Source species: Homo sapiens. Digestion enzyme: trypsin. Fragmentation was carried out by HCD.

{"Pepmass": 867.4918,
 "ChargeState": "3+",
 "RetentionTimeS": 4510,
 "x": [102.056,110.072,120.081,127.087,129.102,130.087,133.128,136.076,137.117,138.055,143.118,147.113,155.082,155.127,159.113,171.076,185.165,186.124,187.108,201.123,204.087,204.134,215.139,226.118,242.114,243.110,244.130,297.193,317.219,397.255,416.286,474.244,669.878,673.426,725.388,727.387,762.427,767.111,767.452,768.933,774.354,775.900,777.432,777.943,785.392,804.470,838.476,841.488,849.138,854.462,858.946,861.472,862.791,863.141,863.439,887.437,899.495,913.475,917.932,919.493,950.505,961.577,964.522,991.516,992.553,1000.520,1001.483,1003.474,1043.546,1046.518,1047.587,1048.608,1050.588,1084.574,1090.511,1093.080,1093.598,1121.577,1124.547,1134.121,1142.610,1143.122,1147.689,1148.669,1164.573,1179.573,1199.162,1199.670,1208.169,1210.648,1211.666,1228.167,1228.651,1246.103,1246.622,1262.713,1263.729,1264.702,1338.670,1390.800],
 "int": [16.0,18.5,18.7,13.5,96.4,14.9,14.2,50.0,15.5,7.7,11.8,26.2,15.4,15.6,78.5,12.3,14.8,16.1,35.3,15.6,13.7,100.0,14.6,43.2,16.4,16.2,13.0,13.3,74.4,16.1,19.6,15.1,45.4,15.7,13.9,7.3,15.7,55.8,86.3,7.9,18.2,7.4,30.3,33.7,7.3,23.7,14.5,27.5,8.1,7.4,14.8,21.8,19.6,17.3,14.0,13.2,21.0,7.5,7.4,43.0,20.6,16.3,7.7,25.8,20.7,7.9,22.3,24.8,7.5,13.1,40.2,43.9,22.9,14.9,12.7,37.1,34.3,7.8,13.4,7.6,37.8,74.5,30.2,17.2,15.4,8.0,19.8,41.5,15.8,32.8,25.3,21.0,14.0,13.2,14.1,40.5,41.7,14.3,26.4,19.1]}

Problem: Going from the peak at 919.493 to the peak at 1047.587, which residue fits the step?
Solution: A gap of 128.094 fits lysine (K), residue mass 128.095.

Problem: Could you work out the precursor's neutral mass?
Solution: 2599.454 Da; that is (m/z − 1.00728) times 3.

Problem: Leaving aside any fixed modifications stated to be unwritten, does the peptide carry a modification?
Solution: No, there is none to report.

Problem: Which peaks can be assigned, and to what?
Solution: 147.113: y1 +K; 204.134: y2 +G; 317.219: y3 +L; 159.113: y3^2; 416.286: y4 +V; 673.426: y7 +GTV; 804.470: y8 +M; 919.493: y9 +D; 1047.587: y10 +K; 1210.648: y11 +Y; 669.878: y12^2 +K; 727.387: y13^2 +D; 767.111: y21^3; 187.108: b2 +SV; 725.388: b7; 838.476: b8 +L; 1048.608: b10 +PI; 1147.689: b11 +V; 1262.713: b12 +D; 1390.800: b13 +K; 777.432: b14^2 +Y; 841.488: b15^2 +K; 964.522: b17^2 +DM; 1043.546: b19^2 +GT; 1093.080: b20^2 +V; 1142.610: b21^2 +V; 1199.162: b22^2 +L; 129.102: y1-H2O; 130.087: y1-NH3; 186.124: y2-H2O; 768.933: b14-NH3^2; 1084.574: b20-NH3^2; 1134.121: b21-NH3^2; 861.472: precursor-H2O^3; 127.087: internal GP-CO; 155.082: internal GP; 201.123: internal TV; 244.130: internal DK; 136.076: immonium Y; 767.452: y21^3+i; 1199.670: b22^2+i

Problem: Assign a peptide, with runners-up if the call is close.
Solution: SVDGPIRLPIVDKYKDMGTVVLGK, 99%